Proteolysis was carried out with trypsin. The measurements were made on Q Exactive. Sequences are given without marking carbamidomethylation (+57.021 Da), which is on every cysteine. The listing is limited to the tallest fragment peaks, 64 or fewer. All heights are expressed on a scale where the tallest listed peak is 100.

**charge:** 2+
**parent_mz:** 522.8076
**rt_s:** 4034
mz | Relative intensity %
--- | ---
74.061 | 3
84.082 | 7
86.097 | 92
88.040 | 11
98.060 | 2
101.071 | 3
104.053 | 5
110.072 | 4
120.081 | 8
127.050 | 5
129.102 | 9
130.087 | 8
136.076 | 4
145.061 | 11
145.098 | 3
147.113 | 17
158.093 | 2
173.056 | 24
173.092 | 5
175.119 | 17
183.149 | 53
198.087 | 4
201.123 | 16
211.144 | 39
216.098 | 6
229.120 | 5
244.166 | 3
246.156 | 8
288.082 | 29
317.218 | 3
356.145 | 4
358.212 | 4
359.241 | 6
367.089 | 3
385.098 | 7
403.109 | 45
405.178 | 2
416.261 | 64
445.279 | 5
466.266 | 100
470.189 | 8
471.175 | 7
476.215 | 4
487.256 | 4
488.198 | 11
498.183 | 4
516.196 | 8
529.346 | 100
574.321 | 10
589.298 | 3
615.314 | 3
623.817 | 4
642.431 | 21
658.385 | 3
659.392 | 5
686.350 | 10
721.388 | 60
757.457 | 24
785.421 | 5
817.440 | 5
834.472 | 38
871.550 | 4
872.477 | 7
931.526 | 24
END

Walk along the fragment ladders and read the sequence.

Neutral precursor mass: 1043.601 Da, from m/z 522.8076 at charge 2+.

The y ions, taken from the C-terminus, build up from water plus a proton (19.018):
y1 147.113: +128.095 = K
y3 317.218: +170.105 = possibly A + V, or G + L/I
y4 445.279: +128.061 = Q
y5 574.321: +129.042 = E
y6 721.388: +147.067 = F
y7 834.472: +113.084 = L/I
y8 931.526: +97.054 = P
Remainder from the last y ion to MH+: 113.08 = L/I

The steps fix LPLFEQ[170.105]K, where a mass stands for residues that they leave open. Leu and Ile weigh the same, so both are written L.

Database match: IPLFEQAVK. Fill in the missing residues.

170.105 = AV (calculated 170.106)
The peptide's calculated mass is 1043.602 Da.

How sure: 99%
Peaks accounted for:
| m/z | ion |
|---|---|
| 84.082 | immonium K-NH3 |
| 86.097 | immonium L/I |
| 101.071 | immonium Q |
| 120.081 | immonium F |
| 129.102 | y1-H2O+ |
| 130.087 | y1-NH3+ |
| 147.113 | y1+ |
| 183.149 | a2+ |
| 211.144 | b2+ |
| 317.218 | y3+ |
| 358.212 | int PLF |
| 405.178 | int FEQ |
| 445.279 | y4+ |
| 466.266 | y8++ |
| 476.215 | int FEQA |
| 487.256 | int PLFE |
| 574.321 | y5+ |
| 615.314 | int PLFEQ |
| 686.350 | int PLFEQA |
| 721.388 | y6+ |
| 817.440 | y7-NH3+ |
| 834.472 | y7+ |
| 931.526 | y8+ |
Likely co-fragmented peptide: TAIVEGLALR, 2+, precursor 521.82. Ions: b2+ 173.092, y1+ 175.119, y3+ 359.241, y5+ 529.346, y6+ 658.385, y7+ 757.457